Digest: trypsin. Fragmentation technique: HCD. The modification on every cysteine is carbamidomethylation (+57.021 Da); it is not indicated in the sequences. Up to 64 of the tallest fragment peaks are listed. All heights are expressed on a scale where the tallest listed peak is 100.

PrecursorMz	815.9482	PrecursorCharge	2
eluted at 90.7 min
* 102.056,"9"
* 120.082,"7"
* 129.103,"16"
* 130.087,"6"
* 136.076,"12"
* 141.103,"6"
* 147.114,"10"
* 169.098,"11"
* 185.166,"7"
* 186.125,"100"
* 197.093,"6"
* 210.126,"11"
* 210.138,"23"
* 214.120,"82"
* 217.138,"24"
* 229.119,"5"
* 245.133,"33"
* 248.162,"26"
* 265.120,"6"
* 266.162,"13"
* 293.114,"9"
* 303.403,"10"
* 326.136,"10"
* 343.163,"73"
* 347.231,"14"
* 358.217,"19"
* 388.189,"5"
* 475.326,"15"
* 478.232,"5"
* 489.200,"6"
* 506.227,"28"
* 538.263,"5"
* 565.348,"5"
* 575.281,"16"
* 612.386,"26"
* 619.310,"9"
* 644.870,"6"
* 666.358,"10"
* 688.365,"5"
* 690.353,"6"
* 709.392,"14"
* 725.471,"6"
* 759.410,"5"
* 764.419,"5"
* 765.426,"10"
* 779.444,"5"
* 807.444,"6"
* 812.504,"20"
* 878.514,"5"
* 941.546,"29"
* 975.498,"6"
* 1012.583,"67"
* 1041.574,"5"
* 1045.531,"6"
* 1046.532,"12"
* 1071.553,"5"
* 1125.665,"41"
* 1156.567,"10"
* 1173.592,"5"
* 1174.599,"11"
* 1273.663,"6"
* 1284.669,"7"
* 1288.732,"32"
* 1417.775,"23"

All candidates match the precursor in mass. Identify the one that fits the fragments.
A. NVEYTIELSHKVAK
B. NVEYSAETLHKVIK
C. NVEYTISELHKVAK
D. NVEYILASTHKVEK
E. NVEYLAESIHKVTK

E, which is NVEYLAESIHKVTK.

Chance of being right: 99%
Assigned peaks: 186.125 (a2), 214.120 (b2), 343.163 (b3), 1012.583 (y9), 1125.665 (y10), 1288.732 (y11), 941.546 (y8), 506.227 (b4), 612.386 (y5), 248.162 (y2), 1417.775 (y12), 812.504 (y7), 129.103 (y1-H2O), 475.326 (y4), 709.392 (y12(2+)), 347.231 (y3), 266.162 (HK internal), 136.076 (imm(Y)), 1156.567 (b10), 147.114 (y1), 326.136 (b3-NH3), 293.114 (EY internal), 102.056 (imm(E)), 619.310 (b5), 1284.669 (b11), 489.200 (b4-NH3), 265.120 (EY-CO internal), 690.353 (b6), 644.870 (y11(2+)), 725.471 (y6), 130.087 (y1-NH3), 197.093 (b2-NH3), 478.232 (a4), 229.119 (VE internal)
Likely interfering peptide: MILVQANTAIGQDQK, 2+, precursor 815.44. Ions: 245.133 (b2), 358.217 (b3), 575.281 (y5), 688.365 (y6), 1045.531 (y10), 1173.592 (y11)